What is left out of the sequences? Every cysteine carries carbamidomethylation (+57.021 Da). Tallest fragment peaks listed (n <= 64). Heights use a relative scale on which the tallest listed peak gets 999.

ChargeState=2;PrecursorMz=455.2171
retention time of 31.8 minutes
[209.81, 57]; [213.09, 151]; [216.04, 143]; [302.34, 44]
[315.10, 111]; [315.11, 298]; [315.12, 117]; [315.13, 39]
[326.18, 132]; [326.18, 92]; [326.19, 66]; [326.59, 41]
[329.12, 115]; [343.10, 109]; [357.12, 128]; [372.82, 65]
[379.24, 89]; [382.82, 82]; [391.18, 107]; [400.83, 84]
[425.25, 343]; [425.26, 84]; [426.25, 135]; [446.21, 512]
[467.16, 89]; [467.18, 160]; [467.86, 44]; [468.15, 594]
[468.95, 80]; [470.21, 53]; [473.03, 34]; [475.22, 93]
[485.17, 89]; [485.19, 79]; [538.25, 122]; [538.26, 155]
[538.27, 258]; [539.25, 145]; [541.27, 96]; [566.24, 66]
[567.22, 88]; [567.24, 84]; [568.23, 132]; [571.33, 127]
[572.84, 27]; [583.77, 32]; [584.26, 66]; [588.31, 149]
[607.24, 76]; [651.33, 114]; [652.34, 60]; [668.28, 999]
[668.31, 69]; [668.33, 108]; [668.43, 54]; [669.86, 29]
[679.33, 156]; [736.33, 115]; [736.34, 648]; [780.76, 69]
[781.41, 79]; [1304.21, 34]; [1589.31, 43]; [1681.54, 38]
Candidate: QLY[+79.9663]VLGH 0.99
PTMs: phosphorylation on Y3
Theoretical neutral mass: 908.4157 Da
Precursor error: +4.3 ppm
Matched intensity: 54%
Bond coverage: 5 of 6
From protein: Ubiquitin-like modifier-activating enzyme 1 (UBA1, P22314)
Location: 58-64
Organism: Homo sapiens
Termini: one end was not made by the enzyme
Residues whose order the peaks leave open: G6-H7
Identified fragments:
[209.81, 57] = ?; [213.09, 151] = y2+; [216.04, 143] = immonium Y(ph); [302.34, 44] = ?
[315.10, 111] = ?; [315.11, 298] = int(Y[+79.9663]V-CO); [315.12, 117] = ?; [315.13, 39] = ?
[326.18, 132] = ?; [326.18, 92] = y3+; [326.19, 66] = ?; [326.59, 41] = ?
[329.12, 115] = ?; [343.10, 109] = int(Y[+79.9663]V); [357.12, 128] = int(LY[+79.9663]); [372.82, 65] = ?
[379.24, 89] = ?; [382.82, 82] = ?; [391.18, 107] = y6++; [400.83, 84] = ?
[425.25, 343] = y4+; [425.26, 84] = ?; [426.25, 135] = ?; [446.21, 512] = precursor-H2O++
[467.16, 89] = ?; [467.18, 160] = b3-H2O+; [467.86, 44] = ?; [468.15, 594] = b3-NH3+
[468.95, 80] = ?; [470.21, 53] = ?; [473.03, 34] = ?; [475.22, 93] = ?
[485.17, 89] = ?; [485.19, 79] = b3+; [538.25, 122] = ?; [538.26, 155] = ?
[538.27, 258] = ?; [539.25, 145] = ?; [541.27, 96] = ?; [566.24, 66] = b4-H2O+
[567.22, 88] = b4-NH3+; [567.24, 84] = ?; [568.23, 132] = ?; [571.33, 127] = ?
[572.84, 27] = ?; [583.77, 32] = ?; [584.26, 66] = b4+; [588.31, 149] = ?
[607.24, 76] = ?; [651.33, 114] = ?; [652.34, 60] = ?; [668.28, 999] = y5+
[668.31, 69] = ?; [668.33, 108] = ?; [668.43, 54] = ?; [669.86, 29] = ?
[679.33, 156] = b5-H2O+; [736.33, 115] = ?; [736.34, 648] = b6-H2O+; [780.76, 69] = ?
[781.41, 79] = ?; [1304.21, 34] = ?; [1589.31, 43] = ?; [1681.54, 38] = ?

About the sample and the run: In terms of species, the sample is from Homo sapiens. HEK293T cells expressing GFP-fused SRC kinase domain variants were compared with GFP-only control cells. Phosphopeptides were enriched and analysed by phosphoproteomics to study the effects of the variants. Recorded for this sample: strain: HEK293T; material: cell lysate; extract: TiO2 phosphopeptide enrichment. Proteins were proteolysed with trypsin.